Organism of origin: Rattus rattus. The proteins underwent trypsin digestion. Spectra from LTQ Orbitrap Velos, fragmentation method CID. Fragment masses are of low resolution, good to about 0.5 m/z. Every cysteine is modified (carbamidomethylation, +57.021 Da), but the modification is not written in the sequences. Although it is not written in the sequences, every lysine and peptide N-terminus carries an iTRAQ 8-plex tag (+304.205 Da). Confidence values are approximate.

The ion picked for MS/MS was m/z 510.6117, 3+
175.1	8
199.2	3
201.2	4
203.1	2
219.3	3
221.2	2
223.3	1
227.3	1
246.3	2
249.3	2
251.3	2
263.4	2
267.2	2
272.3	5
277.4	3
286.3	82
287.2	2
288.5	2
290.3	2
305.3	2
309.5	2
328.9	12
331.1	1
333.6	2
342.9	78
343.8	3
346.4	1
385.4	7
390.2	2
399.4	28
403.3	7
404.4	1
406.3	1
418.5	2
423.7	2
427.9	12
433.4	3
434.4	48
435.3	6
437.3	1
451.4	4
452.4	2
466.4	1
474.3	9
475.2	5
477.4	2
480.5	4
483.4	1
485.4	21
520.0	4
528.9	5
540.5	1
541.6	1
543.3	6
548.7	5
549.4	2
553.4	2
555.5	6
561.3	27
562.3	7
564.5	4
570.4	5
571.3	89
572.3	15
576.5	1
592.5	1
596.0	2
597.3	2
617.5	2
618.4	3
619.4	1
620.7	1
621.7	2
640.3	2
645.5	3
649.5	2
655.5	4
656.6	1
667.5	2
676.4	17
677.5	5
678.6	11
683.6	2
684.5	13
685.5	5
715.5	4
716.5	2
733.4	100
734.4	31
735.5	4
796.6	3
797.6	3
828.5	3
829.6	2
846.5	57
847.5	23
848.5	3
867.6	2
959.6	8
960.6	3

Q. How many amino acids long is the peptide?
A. It contains 11 residues.

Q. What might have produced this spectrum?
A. EHLLGDSAIDR 0.99

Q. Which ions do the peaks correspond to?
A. 175.1 y1+, 286.3 b2++, 290.3 y2+, 342.9 b3++, 399.4 b4++, 403.3 y3+, 404.4 y3+ isotope, 427.9 b5++, 434.4 b1+, 435.3 b1+ isotope, 474.3 y4+, 480.5 y9++, 485.4 b6++, 528.9 b7++, 561.3 y5+, 562.3 y5+ isotope, 564.5 b8++, 571.3 b2+, 572.3 b2+ isotope, 676.4 y6+, 677.5 y6+ isotope, 678.6 b10++, 684.5 b3+, 685.5 b3+ isotope, 715.5 y7-H2O+, 716.5 y7-H2O+ isotope, 733.4 y7+, 734.4 y7+ isotope, 797.6 b4+, 828.5 y8-H2O+, 829.6 y8-H2O+ isotope, 846.5 y8+, 847.5 y8+ isotope, 959.6 y9+, 960.6 y9+ isotope

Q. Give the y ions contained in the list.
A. y1, y2, y3, y4, y5, y6, y7, y8 and y9.

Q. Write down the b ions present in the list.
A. b1, b2, b3, b4, b5, b6, b7, b8 and b10.